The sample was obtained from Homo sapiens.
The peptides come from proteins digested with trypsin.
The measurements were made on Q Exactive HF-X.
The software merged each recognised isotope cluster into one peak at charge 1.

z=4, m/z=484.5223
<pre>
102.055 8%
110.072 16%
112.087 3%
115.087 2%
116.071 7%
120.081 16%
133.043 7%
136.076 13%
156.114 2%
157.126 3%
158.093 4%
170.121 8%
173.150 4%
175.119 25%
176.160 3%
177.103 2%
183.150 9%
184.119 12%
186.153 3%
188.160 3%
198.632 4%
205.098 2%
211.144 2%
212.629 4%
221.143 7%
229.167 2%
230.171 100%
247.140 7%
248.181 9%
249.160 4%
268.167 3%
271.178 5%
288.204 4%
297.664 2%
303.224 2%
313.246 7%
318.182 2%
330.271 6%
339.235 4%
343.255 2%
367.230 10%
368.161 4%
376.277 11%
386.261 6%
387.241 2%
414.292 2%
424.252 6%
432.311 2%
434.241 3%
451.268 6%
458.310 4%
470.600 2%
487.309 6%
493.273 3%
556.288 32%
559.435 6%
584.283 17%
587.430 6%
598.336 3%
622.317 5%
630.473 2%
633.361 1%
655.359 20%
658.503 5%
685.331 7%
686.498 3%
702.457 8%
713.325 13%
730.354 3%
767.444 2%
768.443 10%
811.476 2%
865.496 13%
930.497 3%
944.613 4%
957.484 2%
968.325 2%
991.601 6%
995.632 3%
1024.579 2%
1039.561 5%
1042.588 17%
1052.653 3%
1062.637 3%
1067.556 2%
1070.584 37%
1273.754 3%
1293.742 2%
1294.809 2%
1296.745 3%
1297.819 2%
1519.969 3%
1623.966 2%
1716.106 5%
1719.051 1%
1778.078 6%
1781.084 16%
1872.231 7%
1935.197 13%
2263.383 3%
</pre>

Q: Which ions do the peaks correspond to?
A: y1 = 175.119; y2 = 288.204; y3 = 451.268; y4 = 598.336; y5 = 655.359; y6 = 768.443; y7 = 865.496; b1 = 367.230; b1++ = 184.119; b2 = 424.252; b2++ = 212.629; b3 = 584.283; b4 = 713.325; b5 = 1070.584; y1-NH3 = 158.093; y2-NH3 = 271.178; y3-NH3 = 434.241; a1 = 339.235; a3 = 556.288; a4 = 685.331; a5 = 1042.588; internal PLG = 268.167; internal LGF = 318.182; internal GFY = 368.161; immonium E = 102.055; immonium H = 110.072; immonium R-NH3 = 112.087; immonium F = 120.081; immonium C(cam) = 133.043; immonium Y = 136.076; intact tag = 230.171

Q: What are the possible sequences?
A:
* (+229.16)-HGC(+57.02)EK(+229.16)PLGFYIR | firm

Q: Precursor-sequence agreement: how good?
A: Calculation gives m/z 484.5223, hence an error of -0.1 ppm.

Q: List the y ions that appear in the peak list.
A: y1, y2, y3, y4, y5, y6 and y7.